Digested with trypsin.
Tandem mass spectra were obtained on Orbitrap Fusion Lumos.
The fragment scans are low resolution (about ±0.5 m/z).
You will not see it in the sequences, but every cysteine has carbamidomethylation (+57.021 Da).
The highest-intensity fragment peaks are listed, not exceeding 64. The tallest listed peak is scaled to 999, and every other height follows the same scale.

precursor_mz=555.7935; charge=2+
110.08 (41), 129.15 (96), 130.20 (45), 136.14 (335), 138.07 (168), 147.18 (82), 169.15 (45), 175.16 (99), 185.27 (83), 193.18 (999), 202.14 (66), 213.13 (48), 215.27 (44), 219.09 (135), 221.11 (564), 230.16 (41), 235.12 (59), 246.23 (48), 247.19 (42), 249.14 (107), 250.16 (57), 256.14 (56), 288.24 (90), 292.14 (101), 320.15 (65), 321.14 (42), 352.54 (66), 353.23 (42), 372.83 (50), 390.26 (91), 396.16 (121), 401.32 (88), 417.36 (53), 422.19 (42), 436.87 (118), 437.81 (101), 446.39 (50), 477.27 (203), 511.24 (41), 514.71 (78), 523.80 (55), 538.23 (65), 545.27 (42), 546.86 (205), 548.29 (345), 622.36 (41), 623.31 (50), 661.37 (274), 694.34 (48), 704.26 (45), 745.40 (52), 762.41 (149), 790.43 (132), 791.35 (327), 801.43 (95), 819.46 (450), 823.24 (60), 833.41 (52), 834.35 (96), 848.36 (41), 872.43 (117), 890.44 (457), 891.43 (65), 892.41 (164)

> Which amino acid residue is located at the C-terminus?
Residue: lysine (K).

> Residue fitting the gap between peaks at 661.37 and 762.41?
Gap: 101.04 | Match: threonine (T) | Residue mass: 101.05

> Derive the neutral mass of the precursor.
The calculation (m/z − 1.00728) × 2 returns 1109.572 Da.

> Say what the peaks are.
y1 +K: 147.18
y2 +V: 246.23
y4 +GS: 390.26
y5 +S: 477.27
y6 +A: 548.29
y7 +L: 661.37
y8 +T: 762.41
y9 +G: 819.46
y10 +A: 890.44
b2 +GY: 221.11
b3 +A: 292.14
y1-H2O: 129.15
y8-NH3: 745.40
y9-H2O: 801.43
y9-H2O²⁺: 401.32
y10-H2O: 872.43
y10-H2O²⁺: 436.87
b6-H2O: 545.27
a2: 193.18
a5: 422.19
precursor-H2O²⁺: 546.86
immonium Y: 136.14
y10 13C: 891.43

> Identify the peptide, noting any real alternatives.
GYAGTLASGSVK, 0.99

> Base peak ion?
At m/z 193.18 the ion is a2, which denotes the first 2 residues (GY), charge 1+, minus CO.